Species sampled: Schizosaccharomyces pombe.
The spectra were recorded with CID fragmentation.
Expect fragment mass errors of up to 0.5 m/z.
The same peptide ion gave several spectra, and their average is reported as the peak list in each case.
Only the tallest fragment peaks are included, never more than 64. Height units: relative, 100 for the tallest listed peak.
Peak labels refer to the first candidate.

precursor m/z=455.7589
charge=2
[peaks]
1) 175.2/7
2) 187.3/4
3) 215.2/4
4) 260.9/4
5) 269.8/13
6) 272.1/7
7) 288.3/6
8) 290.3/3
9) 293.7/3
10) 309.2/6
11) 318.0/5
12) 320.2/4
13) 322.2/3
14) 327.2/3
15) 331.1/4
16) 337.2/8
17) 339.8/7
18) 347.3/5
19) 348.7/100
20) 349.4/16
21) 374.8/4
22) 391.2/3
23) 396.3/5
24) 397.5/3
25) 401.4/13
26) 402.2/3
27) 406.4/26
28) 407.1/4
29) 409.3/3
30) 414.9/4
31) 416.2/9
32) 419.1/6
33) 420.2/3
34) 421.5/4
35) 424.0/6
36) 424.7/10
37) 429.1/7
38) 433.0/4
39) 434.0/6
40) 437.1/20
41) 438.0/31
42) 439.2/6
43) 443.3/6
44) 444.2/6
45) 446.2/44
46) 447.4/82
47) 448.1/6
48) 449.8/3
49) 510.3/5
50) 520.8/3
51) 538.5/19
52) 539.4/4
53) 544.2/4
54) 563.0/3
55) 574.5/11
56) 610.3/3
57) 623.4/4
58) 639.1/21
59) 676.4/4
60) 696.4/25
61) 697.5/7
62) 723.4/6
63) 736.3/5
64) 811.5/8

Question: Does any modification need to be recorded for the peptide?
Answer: No, none.

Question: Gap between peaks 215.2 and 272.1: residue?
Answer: A residue mass of 57.0, that of glycine (G), matches the observed gap of 56.9.

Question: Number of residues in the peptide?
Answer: Residue count: 8.

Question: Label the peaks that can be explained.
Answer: 175.2 -> y1, 215.2 -> b2, 269.8 -> y4²⁺, 272.1 -> b3, 288.3 -> y2, 348.7 -> y6²⁺, 401.4 -> y3, 402.2 -> y3 13C, 406.4 -> y7²⁺, 510.3 -> b5, 538.5 -> y4, 539.4 -> y4 13C, 623.4 -> b6, 696.4 -> y6, 697.5 -> y6 13C, 811.5 -> y7

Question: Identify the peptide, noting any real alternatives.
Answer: VDGTHLLR
Est. probability: 0.99

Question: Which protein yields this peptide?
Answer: 5'-3' exoribonuclease 1 (exo2, P40383), residues 437 to 444.